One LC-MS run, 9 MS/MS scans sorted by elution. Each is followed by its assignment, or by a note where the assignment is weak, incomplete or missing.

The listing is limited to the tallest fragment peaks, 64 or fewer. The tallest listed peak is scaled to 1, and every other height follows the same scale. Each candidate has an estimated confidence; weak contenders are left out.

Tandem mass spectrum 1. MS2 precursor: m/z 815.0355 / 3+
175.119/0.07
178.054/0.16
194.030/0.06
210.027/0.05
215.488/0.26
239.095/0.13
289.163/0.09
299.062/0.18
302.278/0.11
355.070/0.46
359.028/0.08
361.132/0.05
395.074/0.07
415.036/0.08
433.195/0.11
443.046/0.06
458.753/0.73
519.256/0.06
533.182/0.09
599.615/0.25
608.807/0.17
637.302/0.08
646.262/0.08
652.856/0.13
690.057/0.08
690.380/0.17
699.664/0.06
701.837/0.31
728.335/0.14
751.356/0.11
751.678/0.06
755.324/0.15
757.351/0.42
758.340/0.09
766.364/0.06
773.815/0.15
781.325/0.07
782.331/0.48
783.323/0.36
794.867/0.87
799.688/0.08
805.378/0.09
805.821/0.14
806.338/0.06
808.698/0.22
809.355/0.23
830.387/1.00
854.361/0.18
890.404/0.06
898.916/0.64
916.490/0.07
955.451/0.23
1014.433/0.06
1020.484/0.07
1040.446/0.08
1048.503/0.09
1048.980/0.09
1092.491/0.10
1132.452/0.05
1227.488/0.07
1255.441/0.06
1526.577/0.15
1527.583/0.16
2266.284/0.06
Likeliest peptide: GDSSGELHAGEGEGGADAGLRTEGGR at M+1 - probable, 90%
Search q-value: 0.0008
What each peak is: 830.387 (y18 2+), 794.867 (y17 2+), 458.753 (y9 2+), 898.916 (y19 2+), 757.351 (y16-H2O 2+), 783.323 (b8), 701.837 (y15 2+), 955.451 (y20 2+), 808.698 (parent-H2O 3+), 854.361 (b9), 608.807 (y13 2+), 1527.583 (b17 iso1), 1526.577 (b17), 728.335 (y23 3+), 533.182 (b6), 289.163 (y3), 1048.503 (y22 2+), 1040.446 (b11), 646.262 (b7), 916.490 (y9), 175.119 (y1), 890.404 (y19-NH3 2+), 519.256 (y5), 766.364 (y16 2+)

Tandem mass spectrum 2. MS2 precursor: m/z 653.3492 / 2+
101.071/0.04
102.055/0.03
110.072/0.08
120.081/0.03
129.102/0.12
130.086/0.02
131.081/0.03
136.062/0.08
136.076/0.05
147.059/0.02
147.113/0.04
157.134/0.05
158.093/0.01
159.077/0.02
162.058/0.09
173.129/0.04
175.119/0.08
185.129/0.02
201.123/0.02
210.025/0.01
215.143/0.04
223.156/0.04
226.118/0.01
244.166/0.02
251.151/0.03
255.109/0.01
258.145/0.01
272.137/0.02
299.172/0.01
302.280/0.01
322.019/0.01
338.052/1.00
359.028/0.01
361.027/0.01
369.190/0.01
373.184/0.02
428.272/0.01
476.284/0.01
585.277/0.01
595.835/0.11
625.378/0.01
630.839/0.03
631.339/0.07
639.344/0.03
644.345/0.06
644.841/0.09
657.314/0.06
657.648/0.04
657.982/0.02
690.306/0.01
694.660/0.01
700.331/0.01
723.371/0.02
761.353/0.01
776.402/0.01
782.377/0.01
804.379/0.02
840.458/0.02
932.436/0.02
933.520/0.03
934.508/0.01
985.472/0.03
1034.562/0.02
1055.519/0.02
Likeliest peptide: N[Deamidated]RTPLGTVYQR - likely, 80%
What each peak is: 595.835 (y10 2+), 644.841 (parent-NH3 2+), 175.119 (y1), 644.345 (parent-H2O 2+), 136.076 (immonium Y), 101.071 (immonium Q), 933.520 (y8), 272.137 (b2), 840.458 (b8), 723.371 (y6), 373.184 (b3), 1034.562 (y9), 255.109 (b2-NH3), 158.093 (y1-NH3)

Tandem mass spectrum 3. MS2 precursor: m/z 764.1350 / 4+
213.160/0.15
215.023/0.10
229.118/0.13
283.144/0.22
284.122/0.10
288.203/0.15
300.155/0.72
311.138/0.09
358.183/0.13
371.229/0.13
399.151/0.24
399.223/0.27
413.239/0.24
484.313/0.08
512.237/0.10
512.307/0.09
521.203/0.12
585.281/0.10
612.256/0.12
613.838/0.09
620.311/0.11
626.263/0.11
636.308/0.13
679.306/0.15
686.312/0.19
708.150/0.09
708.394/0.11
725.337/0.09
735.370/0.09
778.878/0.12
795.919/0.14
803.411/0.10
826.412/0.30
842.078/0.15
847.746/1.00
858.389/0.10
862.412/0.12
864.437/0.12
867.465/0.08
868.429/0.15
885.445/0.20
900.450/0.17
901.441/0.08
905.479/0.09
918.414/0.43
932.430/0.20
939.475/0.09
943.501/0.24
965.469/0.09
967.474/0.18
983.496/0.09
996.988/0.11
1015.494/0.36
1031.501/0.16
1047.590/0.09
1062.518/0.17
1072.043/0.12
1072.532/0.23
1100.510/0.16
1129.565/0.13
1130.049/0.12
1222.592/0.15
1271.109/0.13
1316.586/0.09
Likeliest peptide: VAEVLPGEDITEDEIKELGDKM[Oxidation]HAELR at M+1 - probable, 90%
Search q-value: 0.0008
What each peak is: 847.746 (y22 3+), 300.155 (b3), 1015.494 (y8), 399.223 (b4), 399.151 (PGED internal), 413.239 (AEVL internal), 1072.532 (y9), 885.445 (y23 3+), 900.450 (y15 2+), 1222.592 (y21 2+), 288.203 (y2), 1129.565 (y19 2+), 358.183 (y9 3+), 1271.109 (y22 2+), 371.229 (a4), 1072.043 (y18 2+), 512.237 (PGEDI internal), 512.307 (b5), 484.313 (a5)

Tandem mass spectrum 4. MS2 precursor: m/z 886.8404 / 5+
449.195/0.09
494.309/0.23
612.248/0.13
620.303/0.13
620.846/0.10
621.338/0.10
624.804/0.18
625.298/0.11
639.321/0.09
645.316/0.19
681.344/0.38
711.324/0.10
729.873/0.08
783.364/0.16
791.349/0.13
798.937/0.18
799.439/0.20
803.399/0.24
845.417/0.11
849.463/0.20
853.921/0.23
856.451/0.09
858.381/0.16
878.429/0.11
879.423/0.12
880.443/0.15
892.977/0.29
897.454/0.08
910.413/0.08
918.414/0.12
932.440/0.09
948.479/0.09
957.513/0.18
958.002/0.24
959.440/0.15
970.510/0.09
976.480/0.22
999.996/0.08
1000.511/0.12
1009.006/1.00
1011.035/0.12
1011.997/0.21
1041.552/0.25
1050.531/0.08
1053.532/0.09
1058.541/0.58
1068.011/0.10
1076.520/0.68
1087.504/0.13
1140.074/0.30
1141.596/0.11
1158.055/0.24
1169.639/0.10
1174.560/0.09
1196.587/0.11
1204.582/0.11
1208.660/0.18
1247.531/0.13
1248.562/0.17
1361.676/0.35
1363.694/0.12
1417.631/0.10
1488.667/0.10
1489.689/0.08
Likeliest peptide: VPTSHTRNPEEIPFTSTGAEYVCESTGAFLTEEKVQPHLK - probable, 90%
Precursor error: +2.7 ppm
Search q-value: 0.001
What each peak is: 1009.006 (y18 2+), 1076.520 (b20 2+), 1058.541 (y19 2+), 681.344 (b12 2+), 1361.676 (b12), 1140.074 (y20 2+), 892.977 (y16 2+), 803.399 (b14 2+), 1158.055 (b21 2+), 853.921 (b15 2+), 494.309 (y4), 976.480 (b18 2+), 1011.997 (b19 2+), 799.439 (y14 2+ iso1), 849.463 (y15 2+), 798.937 (y14 2+), 1208.660 (y10), 957.513 (y17 2+), 624.804 (b11 2+), 1000.511 (y18-NH3 2+), 1204.582 (y21 2+), 845.417 (b15-NH3 2+), 1068.011 (b20-NH3 2+), 1417.631 (b26 2+), 948.479 (y17-H2O 2+), 897.454 (b16 2+), 729.873 (b13 2+), 999.996 (y18-H2O 2+)

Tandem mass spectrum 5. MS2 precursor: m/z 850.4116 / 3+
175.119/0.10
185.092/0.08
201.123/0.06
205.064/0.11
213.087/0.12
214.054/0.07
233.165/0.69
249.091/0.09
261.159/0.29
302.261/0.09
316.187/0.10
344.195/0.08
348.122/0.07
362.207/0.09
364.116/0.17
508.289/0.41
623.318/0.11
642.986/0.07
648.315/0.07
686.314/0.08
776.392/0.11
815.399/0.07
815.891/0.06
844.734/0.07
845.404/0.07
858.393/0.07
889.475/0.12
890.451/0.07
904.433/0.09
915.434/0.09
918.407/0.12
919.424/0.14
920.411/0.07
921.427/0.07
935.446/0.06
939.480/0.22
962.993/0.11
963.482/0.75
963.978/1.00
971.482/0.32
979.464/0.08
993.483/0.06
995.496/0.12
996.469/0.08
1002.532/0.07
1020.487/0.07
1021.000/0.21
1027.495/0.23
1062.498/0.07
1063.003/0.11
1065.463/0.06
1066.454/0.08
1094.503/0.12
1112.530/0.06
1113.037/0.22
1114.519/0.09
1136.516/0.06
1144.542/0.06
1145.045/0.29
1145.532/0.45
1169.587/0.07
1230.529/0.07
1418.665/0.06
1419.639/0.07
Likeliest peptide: FITM[Oxidation]DPQAMYTIDRINN[Deamidated]GLYR - probable, 90%
Precursor error: +1.5 ppm
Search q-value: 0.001
What each peak is: 963.978 (y16 2+ iso1), 963.482 (y16 2+), 233.165 (a2), 508.289 (y4), 261.159 (b2), 1145.045 (y19 2+), 1113.037 (y19-CH4SO 2+), 1021.000 (y17 2+), 364.116 (TM[Oxidation]D internal), 1094.503 (y18 2+), 623.318 (y5), 175.119 (y1), 362.207 (b3), 344.195 (b3-H2O), 920.411 (b8), 815.399 (y13 2+), 844.734 (parent-NH3 3+), 1136.516 (y19-NH3 2+)

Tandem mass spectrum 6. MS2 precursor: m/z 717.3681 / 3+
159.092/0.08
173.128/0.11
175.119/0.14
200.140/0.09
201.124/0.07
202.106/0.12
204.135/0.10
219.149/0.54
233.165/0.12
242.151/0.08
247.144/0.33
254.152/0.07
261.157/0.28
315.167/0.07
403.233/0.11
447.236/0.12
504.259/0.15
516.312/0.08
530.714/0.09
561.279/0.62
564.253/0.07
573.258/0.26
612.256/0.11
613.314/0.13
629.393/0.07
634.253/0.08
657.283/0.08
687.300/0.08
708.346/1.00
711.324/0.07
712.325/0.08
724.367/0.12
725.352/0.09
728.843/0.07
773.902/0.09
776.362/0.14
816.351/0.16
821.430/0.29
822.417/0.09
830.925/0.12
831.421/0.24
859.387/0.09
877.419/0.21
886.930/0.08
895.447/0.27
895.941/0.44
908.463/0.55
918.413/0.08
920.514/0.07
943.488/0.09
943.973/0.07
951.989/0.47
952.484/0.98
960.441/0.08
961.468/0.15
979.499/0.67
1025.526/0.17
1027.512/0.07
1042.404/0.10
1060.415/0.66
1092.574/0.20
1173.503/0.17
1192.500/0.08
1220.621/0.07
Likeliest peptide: VFLEN[Deamidated]VIRDSVTYTEHAR - likely, 80% / VFLENVIRDSVTYTEHAR at M+1 - unlikely, 15%
What each peak is for the leading candidate: 952.484 (y16 2+), 979.499 (b17-H2O 2+), 219.149 (a2), 895.941 (y15 2+), 247.144 (b2), 831.421 (y14 2+), 877.419 (y7), 776.362 (y6), 175.119 (y1), 613.314 (y5), 724.367 (y12 2+), 943.488 (y16-H2O 2+), 822.417 (y14-H2O 2+), 773.902 (y13 2+), 886.930 (y15-H2O 2+), 943.973 (b16-H2O 2+)

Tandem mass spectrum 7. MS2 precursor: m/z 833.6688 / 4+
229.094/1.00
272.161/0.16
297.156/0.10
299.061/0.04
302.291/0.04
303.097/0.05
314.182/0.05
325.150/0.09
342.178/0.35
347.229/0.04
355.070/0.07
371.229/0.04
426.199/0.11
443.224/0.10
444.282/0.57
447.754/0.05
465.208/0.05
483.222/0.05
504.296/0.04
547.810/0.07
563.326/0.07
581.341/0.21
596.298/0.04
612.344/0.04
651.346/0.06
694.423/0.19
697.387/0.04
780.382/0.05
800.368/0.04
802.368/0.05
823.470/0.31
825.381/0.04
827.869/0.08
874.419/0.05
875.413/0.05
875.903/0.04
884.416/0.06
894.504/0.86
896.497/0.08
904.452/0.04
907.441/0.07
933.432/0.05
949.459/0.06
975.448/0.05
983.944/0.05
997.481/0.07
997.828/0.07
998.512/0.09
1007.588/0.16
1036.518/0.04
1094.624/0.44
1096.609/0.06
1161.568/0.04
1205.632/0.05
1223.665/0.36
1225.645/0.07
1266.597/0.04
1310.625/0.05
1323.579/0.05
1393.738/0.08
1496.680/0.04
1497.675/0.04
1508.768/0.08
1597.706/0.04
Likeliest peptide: NNITGLVD[Dehydrated]YM[Oxidation]KNPTTYDGLESIAEIHPSIK - possible, 40% / NNITGLVDYM[Oxidation]KNPT[Dehydrated]TYDGLESIAEIHPSIK - unlikely, 20% / NNITGLVDYM[Oxidation]KNPTTYD[Dehydrated]GLESIAEIHPSIK - unlikely, 15% / NNITGLVDYM[Oxidation]KNPTT[Dehydrated]YDGLESIAEIHPSIK - unlikely, 10%
What each peak is for the leading candidate: 229.094 (b2), 894.504 (y8), 444.282 (y4), 1094.624 (y10), 1223.665 (y11), 342.178 (b3), 823.470 (y7), 581.341 (y5), 694.423 (y6), 1007.588 (y9), 272.161 (ITG internal), 426.199 (b4-NH3), 443.224 (b4), 325.150 (b3-NH3), 547.810 (y10 2+), 563.326 (y5-H2O), 447.754 (y8 2+), 314.182 (a3), 780.382 (b14 2+), 1310.625 (y23 2+), 483.222 (b5-NH3), 596.298 (b6-NH3), 347.229 (y3), 371.229 (TGLV internal), 504.296 (y9 2+), 697.387 (y13 2+), 612.344 (y11 2+)

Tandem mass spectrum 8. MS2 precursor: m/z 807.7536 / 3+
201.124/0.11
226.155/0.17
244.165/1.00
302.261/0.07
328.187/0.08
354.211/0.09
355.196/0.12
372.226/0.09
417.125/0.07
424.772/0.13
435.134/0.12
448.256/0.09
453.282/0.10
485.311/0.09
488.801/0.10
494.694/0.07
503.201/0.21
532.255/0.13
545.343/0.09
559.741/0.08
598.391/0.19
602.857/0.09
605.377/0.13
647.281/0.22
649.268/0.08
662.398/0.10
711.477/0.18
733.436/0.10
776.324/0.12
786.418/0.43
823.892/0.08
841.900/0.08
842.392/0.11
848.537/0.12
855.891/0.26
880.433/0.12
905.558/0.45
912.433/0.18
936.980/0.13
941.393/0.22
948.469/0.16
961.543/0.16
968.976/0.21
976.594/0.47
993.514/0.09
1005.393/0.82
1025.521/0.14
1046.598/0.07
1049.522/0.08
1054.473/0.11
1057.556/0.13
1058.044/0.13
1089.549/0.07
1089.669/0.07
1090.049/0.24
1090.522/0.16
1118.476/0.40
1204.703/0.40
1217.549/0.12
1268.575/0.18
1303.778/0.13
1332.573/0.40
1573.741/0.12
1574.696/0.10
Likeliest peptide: [Formyl]-M[Oxidation]RSLDENDLVDIAGHILLQPK - likely, 75%
What each peak is: 244.165 (y2), 1005.393 (b8), 976.594 (y9), 905.558 (y8), 786.418 (parent-CH4SO 3+), 1118.476 (b9), 1204.703 (y11), 1332.573 (b11), 855.891 (b15 2+), 647.281 (b5), 941.393 (b8-CH4SO), 503.201 (b8 2+), 968.976 (b17 2+), 598.391 (y5), 711.477 (y6), 912.433 (b16 2+), 1268.575 (b11-CH4SO), 226.155 (y2-H2O), 1025.521 (b18 2+), 1303.778 (y12), 424.772 (y7 2+), 936.980 (y17-NH3 2+), 532.255 (b4), 1217.549 (b10), 355.196 (y3-NH3), 776.324 (b6), 848.537 (y7), 1054.473 (b9-CH4SO), 201.124 (SL internal), 488.801 (y9 2+), 453.282 (y8 2+), 545.343 (y10 2+), 354.211 (y3-H2O), 372.226 (y3), 602.857 (y11 2+), 485.311 (y4), 559.741 (b9 2+), 328.187 (DLV internal), 1089.549 (b19 2+), 1089.669 (y10)

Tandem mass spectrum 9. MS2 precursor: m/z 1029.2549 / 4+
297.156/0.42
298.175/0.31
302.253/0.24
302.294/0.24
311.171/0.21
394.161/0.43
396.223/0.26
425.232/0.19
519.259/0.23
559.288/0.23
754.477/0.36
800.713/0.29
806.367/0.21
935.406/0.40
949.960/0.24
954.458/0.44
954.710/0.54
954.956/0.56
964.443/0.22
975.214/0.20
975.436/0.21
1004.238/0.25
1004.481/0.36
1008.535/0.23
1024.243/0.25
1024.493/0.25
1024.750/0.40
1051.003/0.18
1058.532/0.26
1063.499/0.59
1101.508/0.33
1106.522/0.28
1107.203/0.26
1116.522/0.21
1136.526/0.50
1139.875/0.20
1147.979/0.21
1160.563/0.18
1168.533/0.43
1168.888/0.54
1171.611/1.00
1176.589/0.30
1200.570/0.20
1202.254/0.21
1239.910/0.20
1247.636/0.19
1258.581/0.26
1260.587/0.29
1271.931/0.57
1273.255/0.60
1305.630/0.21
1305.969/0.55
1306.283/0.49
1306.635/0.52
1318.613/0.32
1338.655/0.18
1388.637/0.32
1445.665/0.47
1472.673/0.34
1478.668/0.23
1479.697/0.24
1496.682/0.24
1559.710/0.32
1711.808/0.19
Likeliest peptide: VPTPNVSVVDLTC[Carbamidomethyl]TLDKATSYEEIC[Carbamidomethyl]AAIKEASESGPMK at M+3 - probable, 90%
What each peak is: 1063.499 (y10), 1271.931 (y35 3+), 1305.969 (y36 3+ iso1), 1136.526 (y21 2+), 1024.750 (parent-NH3 4+ iso2), 935.406 (y9), 1388.637 (b25-NH3 2+), 298.175 (b3), 1176.589 (y11), 800.713 (y22 3+), 1106.522 (y30 3+), 1024.493 (parent-NH3 4+ iso1), 1024.243 (parent-NH3 4+), 519.259 (y5), 1008.535 (b10), 1478.668 (y14), 806.367 (y8), 311.171 (PNV internal), 1305.630 (y36 3+), 1200.570 (y22 2+), 1247.636 (y12)

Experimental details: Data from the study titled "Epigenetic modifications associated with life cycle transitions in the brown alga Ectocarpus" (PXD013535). Species of origin: Ectocarpus siliculosus. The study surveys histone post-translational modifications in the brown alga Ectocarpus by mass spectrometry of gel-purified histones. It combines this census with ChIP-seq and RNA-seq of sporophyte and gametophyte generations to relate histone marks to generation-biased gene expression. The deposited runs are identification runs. The sample: strain: Ec32; material: histones from isolated nuclei; extract: acid-extracted histones, SDS-PAGE gel band, protease digest. Proteins were cut into peptides with trypsin. The peptide ions were fragmented by HCD; the mass spectrometer was Q Exactive HF-X.